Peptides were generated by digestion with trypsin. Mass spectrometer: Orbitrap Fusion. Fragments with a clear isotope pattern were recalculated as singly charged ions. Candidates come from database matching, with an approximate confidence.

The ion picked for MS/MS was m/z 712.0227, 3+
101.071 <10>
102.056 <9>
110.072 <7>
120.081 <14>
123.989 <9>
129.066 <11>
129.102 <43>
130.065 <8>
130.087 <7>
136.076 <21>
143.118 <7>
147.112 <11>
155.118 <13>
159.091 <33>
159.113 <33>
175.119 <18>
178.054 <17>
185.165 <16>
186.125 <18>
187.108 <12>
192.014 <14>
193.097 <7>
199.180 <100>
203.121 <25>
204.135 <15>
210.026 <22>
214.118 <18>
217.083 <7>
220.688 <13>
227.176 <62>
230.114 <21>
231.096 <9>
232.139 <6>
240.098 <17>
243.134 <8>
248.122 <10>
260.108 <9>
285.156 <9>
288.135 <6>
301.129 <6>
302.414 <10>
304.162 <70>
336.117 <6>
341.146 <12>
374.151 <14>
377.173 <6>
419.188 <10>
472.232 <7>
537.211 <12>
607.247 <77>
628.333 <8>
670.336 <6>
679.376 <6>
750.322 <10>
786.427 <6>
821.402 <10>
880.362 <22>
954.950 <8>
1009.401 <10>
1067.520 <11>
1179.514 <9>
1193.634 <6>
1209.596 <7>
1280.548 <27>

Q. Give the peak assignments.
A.
- 175.119: y1
- 304.162: y2
- 419.188: y3
- 607.247: y5
- 880.362: y7
- 1009.401: y8
- 1179.514: y10
- 1280.548: y11
- 227.176: b2
- 199.180: a2
- 102.056: imm E

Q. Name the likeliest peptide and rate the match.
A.
1. LLLDGDKVTGLEC[Carbamidomethyl]LGMDER: secure

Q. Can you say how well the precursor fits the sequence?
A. Calc. m/z 712.0221, error +0.8 ppm.

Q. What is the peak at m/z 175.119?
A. m/z 175.119, ion y1, the last residue (R), charge 1+.

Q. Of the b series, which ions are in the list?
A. b2.

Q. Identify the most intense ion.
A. The ion observed at m/z 199.180 is a2. It represents the first 2 residues (LL), charge 1+, minus CO.